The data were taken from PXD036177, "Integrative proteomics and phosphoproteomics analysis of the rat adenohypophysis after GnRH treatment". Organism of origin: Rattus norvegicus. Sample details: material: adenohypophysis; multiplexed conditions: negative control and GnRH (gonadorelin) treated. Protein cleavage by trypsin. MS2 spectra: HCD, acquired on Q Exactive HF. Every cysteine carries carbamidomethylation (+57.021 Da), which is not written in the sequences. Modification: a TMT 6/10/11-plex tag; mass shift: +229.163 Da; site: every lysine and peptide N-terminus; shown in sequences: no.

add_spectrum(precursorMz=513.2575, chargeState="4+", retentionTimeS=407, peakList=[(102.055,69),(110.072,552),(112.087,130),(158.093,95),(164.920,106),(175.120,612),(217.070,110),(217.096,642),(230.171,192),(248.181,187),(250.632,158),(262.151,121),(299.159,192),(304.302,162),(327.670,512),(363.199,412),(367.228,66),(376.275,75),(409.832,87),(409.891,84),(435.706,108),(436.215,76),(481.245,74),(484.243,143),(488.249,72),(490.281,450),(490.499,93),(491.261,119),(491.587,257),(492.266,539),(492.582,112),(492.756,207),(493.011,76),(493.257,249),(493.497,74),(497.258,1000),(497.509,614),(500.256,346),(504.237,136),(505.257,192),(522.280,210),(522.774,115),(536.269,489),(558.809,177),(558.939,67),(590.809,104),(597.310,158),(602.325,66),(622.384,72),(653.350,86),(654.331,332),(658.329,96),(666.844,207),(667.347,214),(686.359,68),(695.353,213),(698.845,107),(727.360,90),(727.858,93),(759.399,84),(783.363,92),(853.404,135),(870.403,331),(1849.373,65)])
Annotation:
  175.120 y1
  262.151 y2
  363.199 y3
  500.256 y4
  250.632 y4²⁺
  597.310 y5
  299.159 y5²⁺
  654.331 y6
  327.670 y6²⁺
  870.403 y8
  435.706 y8²⁺
  504.237 y9²⁺
  522.280 b7²⁺
  590.809 b8²⁺
  698.845 b10²⁺
  727.360 b11²⁺
  158.093 y1-NH3
  497.258 prec-CH4SO⁴⁺
  102.055 Imm-E
  110.072 Imm-H
  112.087 Imm-R-NH3
  230.171 tag ion
  497.509 prec-CH4SO⁴⁺+i
  727.858 b11²⁺+i
Top hit: M(ox)AVRPQDHSEGPHTSR
Reliability: 99%
PTMs: oxidation on M1; Calculated mass: 2049.0013 Da; Precursor error: -0.2 ppm; Explained intensity: 51%; Cleavages seen: 8 of 15; From protein: Receptor-type tyrosine-protein phosphatase N2 (Ptprn2, Q63475); Species: Rattus norvegicus; Observed mass: 2049.001 Da